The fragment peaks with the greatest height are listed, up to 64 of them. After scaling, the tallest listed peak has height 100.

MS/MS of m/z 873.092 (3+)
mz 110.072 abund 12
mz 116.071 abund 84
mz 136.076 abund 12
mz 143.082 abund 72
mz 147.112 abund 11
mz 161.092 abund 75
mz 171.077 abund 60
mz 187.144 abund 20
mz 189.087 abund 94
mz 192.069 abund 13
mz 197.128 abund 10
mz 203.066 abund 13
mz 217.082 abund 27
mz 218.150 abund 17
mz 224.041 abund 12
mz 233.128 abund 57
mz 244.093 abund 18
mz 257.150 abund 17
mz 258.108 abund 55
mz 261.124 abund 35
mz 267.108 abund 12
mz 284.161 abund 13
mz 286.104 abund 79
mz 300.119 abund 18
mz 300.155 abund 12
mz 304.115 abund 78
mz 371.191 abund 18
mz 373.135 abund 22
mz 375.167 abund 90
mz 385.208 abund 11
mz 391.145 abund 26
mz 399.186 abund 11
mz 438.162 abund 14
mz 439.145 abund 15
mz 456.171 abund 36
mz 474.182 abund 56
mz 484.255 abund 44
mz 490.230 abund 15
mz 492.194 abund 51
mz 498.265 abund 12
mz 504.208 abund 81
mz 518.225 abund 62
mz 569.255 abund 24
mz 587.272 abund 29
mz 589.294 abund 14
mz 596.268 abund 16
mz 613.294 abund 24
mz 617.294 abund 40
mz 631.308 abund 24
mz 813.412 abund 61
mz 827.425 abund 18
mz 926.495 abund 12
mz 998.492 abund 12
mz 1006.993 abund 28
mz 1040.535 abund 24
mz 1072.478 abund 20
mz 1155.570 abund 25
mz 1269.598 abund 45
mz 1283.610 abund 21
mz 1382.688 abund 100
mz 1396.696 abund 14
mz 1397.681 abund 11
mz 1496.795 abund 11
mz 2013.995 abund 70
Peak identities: imm. H = 110.072; imm. Y = 136.076; y_1 = 147.112; a_2 = 161.092; b_2-H2O = 171.077; b_2 = 189.087; int(SD) = 203.066; int(DT) = 217.082; y_2 = 218.150; int(PY-CO) = 233.128; int(E[+14.0157]I) = 257.150; b_3-H2O = 258.108; int(PY) = 261.124; int(EH) = 267.108; int(TSD-H2O) = 286.104; int(TSD) = 304.115; int(NE[+14.0157]I) = 371.191; b_4-H2O = 373.135; int(PYN) = 375.167; b_4 = 391.145; b_5-H2O = 474.182; y_4 = 484.255; b_5 = 492.194; int(PYNE[+14.0157]) = 518.225; b_6-H2O = 587.272; y_5-NH3 = 596.268; y_5 = 613.294; int(PYNE[+14.0157]I) = 631.308; y_7 = 813.412; y_8 = 926.495; y_17-NH3++ = 998.492; y_17++ = 1006.993; y_9 = 1040.535; y_10 = 1155.570; y_11 = 1269.598; y_12 = 1382.688
Candidate: STSDTIPYNE[+14.0157]ILNDNISLEHEAK
Certainty: moderate, 80%
Observed mass: 2616.254 Da

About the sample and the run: Sample species: Bacillus subtilis subsp. subtilis str. 168. Recorded for this sample: strain: 168. Enzyme used for proteolysis: trypsin. Measured on Q Exactive.